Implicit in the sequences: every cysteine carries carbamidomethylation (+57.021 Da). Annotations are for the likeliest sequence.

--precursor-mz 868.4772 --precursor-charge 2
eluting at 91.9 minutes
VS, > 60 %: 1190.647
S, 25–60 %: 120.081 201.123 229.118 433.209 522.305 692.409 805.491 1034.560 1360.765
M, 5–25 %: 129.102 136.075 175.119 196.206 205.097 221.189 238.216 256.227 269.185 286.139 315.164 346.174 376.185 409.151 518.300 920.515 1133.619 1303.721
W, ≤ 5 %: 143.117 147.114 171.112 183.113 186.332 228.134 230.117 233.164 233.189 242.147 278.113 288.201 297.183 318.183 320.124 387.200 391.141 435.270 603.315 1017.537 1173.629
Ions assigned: 175.12 y1 +R, 288.20 y2 +L, 435.27 y3 +F, 522.31 y4 +S, 692.41 y6 +GI, 805.49 y7 +L, 920.52 y8 +D, 1034.56 y9 +N, 1133.62 y10 +V, 1190.65 y11 +G, 1303.72 y12 +L, 1360.77 y13 +G, 229.12 b2 +DL, 376.19 b3 +F, 433.21 b4 +G, 603.32 b6 +LG, 1017.54 y9-NH3, 1173.63 y11-NH3, 201.12 a2, 143.12 GL-CO internal, 171.11 GL internal, 205.10 FG internal, 228.13 GLG internal, 286.14 DLG internal, 318.18 LFG internal, 120.08 imm. F
Best candidate: DLFGLGVNDLGISFLR
Conf.: near certain, 99%
Other candidates: none
Mods: none; Precursor mass error: +5.4 ppm; Bond coverage: 13 of 15; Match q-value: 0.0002; Source protein: Glucosylceramidase (DPMN_085471, A0A9D4BLY6); Position in protein: 98-113; Species: Dreissena polymorpha; Measured neutral mass: 1734.940 Da

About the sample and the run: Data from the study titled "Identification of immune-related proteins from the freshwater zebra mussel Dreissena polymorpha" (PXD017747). The sample was obtained from Dreissena polymorpha. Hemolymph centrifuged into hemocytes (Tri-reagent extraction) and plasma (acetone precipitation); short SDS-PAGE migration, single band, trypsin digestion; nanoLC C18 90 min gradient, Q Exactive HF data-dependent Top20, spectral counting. Cleavage enzyme: trypsin. Instrument for these spectra: Q Exactive HF.